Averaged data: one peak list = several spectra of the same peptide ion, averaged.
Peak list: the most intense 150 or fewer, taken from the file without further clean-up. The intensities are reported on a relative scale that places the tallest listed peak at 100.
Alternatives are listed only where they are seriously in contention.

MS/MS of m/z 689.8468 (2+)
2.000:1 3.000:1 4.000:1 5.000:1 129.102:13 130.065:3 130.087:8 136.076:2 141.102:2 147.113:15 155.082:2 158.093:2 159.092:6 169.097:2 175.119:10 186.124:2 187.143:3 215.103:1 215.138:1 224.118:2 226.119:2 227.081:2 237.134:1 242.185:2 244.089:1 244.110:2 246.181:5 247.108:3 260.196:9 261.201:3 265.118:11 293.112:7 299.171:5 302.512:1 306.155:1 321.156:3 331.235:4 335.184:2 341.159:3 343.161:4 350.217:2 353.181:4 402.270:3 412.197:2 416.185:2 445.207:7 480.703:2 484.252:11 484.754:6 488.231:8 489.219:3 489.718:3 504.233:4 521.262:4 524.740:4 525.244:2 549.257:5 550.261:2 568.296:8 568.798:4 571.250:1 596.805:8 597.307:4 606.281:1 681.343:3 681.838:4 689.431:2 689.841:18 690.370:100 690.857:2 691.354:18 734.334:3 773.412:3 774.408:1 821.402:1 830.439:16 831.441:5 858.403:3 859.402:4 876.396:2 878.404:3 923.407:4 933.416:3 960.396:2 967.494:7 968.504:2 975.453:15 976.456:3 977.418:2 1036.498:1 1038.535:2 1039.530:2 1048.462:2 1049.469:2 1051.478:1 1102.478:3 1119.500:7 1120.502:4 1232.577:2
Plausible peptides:
1. WGPAHGGANEAALK (prob. 0.99)
Calculated monoisotopic mass: 1377.6789 Da; Intensity explained: 48%; Bonds covered: 11 of 13; Protein match: Citrate synthase (gltA, P0ABH7); Taxon: Escherichia coli
Peak annotations:
ion	m/z
p²⁺	689.841
y9	830.439
y1	147.113
y1-H2O	129.102
y10²⁺	484.252
y2	260.196
y12²⁺	568.296
y1-NH3	130.087
y13²⁺	596.805
b12	1119.500
y10	967.494
imm W	159.092
y10²⁺ isotope	484.754
b5	549.257
y9 isotope	831.441
b11²⁺	524.740
y3	331.235
y13²⁺ isotope	597.307
y12²⁺ isotope	568.798
p-NH3²⁺ isotope	681.838
b12 isotope	1120.502
a5	521.262
y4	402.270
b10²⁺	489.219
b10²⁺ isotope	489.718
p-NH3²⁺	681.343
b8	734.334
b12-NH3	1102.478
b3	341.159
y8	773.412
y2 isotope	261.201
int(GP)	155.082
y10 isotope	968.504
int(PA-CO)	141.102
b11	1048.462
b5 isotope	550.261
b10	977.418
b9-NH3²⁺	416.185
b13	1232.577
b2	244.110
y11 isotope	1039.530
b10-NH3²⁺	480.703
y11	1038.535
int(PA)	169.097
b4	412.197
b11²⁺ isotope	525.244
y2-H2O	242.185
b10-NH3	960.396
b11 isotope	1049.469
int(GPA)	226.119
y8 isotope	774.408
b6	606.281
int(NE)	244.089
int(PAH)	306.155

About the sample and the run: The sample derives from Escherichia coli. Fragmented using HCD.